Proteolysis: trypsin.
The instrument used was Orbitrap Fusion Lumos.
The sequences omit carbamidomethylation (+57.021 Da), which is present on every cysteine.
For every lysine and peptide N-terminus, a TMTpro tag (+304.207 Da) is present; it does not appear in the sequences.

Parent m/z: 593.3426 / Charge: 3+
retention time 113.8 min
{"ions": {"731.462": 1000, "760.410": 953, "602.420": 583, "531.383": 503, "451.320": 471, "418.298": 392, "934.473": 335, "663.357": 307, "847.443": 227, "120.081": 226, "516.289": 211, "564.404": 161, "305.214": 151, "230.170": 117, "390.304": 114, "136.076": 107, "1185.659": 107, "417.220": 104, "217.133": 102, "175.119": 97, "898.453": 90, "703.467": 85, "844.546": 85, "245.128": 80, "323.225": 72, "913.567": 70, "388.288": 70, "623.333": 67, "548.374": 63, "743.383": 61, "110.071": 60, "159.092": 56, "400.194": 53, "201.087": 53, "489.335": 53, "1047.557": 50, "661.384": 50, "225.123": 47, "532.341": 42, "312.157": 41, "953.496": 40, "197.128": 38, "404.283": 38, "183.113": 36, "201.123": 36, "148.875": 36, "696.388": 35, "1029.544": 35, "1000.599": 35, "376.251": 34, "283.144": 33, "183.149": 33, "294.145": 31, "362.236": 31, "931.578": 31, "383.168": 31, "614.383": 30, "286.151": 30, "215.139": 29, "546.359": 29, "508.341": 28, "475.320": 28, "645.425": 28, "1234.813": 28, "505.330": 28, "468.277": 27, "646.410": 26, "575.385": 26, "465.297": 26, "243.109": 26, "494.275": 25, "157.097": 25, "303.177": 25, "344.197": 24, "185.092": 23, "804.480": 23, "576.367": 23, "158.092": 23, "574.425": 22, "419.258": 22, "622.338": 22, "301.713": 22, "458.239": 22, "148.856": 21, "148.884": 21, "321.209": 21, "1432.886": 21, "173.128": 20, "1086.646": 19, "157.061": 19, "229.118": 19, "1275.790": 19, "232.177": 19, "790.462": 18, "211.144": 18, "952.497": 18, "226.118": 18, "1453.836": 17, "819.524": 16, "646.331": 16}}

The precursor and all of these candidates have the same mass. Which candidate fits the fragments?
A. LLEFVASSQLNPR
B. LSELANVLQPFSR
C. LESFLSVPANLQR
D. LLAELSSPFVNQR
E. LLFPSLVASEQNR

Pick D, LLAELSSPFVNQR.

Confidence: 0.99
Fragment ions: 175.119: y1 +R, 303.177: y2 +Q, 417.220: y3 +N, 516.289: y4 +V, 663.357: y5 +F, 760.410: y6 +P, 847.443: y7 +S, 934.473: y8 +S, 1047.557: y9 +L, 418.298: b1 +L, 531.383: b2 +L, 602.420: b3 +A, 731.462: b4 +E, 844.546: b5 +L, 931.578: b6 +S, 158.092: y1-NH3, 286.151: y2-NH3, 400.194: y3-NH3, 646.331: y5-NH3, 743.383: y6-NH3, 1029.544: y9-H2O, 913.567: b6-H2O, 1000.599: b7-H2O, 390.304: a1, 574.425: a3, 703.467: a4, 157.097: internal-SP-CO, 173.128: internal-LS-CO, 183.113: internal-LS-H2O, 185.092: internal-SP, 201.087: internal-AE, 201.123: internal-LS, 217.133: internal-PF-CO, 243.109: internal-NQ, 245.128: internal-PF, 344.197: internal-PFV, 458.239: internal-PFVN, 120.081: imm. F, 305.214: cleaved tag